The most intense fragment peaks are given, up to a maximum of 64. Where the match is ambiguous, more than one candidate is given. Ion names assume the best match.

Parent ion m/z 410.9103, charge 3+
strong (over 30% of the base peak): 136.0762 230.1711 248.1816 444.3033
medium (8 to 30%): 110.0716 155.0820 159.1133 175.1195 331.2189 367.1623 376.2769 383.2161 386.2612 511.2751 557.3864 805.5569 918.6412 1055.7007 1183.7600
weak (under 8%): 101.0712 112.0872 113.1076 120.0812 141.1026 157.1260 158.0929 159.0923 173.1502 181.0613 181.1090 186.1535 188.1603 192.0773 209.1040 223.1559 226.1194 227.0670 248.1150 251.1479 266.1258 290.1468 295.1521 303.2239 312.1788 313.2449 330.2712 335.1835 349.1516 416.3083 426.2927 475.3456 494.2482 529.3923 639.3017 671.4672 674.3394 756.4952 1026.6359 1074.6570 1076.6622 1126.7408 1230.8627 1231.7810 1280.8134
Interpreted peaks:
101.0712  imm(Q)
110.0716  imm(H)
112.0872  imm(R-NH3)
136.0762  imm(Y)
158.0929  y1-NH3
175.1195  y1
230.1711  whole tag
295.1521  y2-NH3
303.2239  a1
312.1788  y2
331.2189  b1
383.2161  y3
416.3083  a2
426.2927  b2-H2O
444.3033  b2
494.2482  y4-NH3
511.2751  y4
529.3923  a3
557.3864  b3
674.3394  y5
Putative peptide: (tmt)-TLLYQAHR
Confidence in the match: very high
Close rivals: none close
Monoisotopic mass: 1229.7083 Da
Precursor error: +0.6 ppm
Matched intensity: 54%
Bond coverage: 7 of 7
Protein match: Neutral alpha-glucosidase AB (GANAB, Q14697)
Position in protein: 713-720
Species: Homo sapiens
Precursor neutral mass: 1229.709 Da
Stretches of unproven order: none

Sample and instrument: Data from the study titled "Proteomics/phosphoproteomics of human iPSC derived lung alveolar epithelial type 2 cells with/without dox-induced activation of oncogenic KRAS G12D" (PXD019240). Species sampled: Homo sapiens. The sample: strain: iPSC line with NKX2-1 GFP and SFTPC tdTomato reporters; material: iPSC-derived alveolar epithelial type 2 cells; genotype: doxycycline-inducible KRAS G12D in AAVS1; extract: whole proteome; tmt mix: doxycycline vs vehicle. Protease used: trypsin. Run on Q Exactive HF-X. Note that fragments of known charge are reported as if singly charged.